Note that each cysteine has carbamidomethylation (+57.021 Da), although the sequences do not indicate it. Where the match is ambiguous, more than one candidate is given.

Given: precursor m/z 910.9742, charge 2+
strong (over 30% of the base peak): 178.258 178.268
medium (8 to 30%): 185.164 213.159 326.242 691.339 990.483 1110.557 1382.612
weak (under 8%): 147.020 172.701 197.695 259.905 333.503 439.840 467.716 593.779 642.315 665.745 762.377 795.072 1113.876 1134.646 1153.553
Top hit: LVILDNYDLASEWAAK
Assignment confidence: probable
Mods: none
Molecular formula: C84H129N19O26
Monoisotopic mass: 1819.9356 Da
Precursor error: -1.0 ppm
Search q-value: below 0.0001
Peak identities: {"y6": 691.339, "y7": 762.377, "y9": 990.483, "y10": 1153.553, "y12": 1382.612, "b2": 213.159, "b3": 326.242, "a2": 185.164}

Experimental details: Conditions of this sample: organism: Papio (baboon). Digestion was done with trypsin. The instrument in this experiment was Orbitrap Fusion Lumos; ions were fragmented by HCD.